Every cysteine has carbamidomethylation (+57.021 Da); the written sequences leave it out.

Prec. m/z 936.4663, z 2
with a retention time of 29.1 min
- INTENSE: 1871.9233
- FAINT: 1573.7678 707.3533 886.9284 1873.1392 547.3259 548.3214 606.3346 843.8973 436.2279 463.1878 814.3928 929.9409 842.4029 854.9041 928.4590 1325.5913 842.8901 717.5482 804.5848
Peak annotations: y5 (547.3259); y6 (707.3533); y14 (1573.7678); y16^2+ (886.9284); b4 (436.2279); b6 (606.3346); b12 (1325.5913); y15-18^2+ (842.4029); y15-17^2+ (842.8901); b16-17^2+ (854.9041); prec (1871.9233)
Best candidate: VAQHGITCNAICPGFVK (0.90)
Mods: only the fixed ones | Chemical formula: C81H130N24O23S2 | Intensity explained: 90% | Backbone bonds with an ion: 6 of 16 | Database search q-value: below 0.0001 | Protein: D-xylose 1-dehydrogenase (CCNA_03495, A0A0H3CDF4) | Location: 178-194 | Organism: Caulobacter vibrioides | Observed mass: 1870.918 Da | Termini: one end was not made by the enzyme

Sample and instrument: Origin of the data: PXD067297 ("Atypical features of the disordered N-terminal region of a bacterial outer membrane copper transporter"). This sample is of Caulobacter vibrioides NA1000 origin. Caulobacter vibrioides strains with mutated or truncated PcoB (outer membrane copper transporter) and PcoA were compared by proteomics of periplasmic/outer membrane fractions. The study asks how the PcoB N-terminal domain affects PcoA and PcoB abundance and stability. Sample details: strain: NA1000; medium: PYE. The enzyme used for digestion was trypsin. The data come from timsTOF Pro.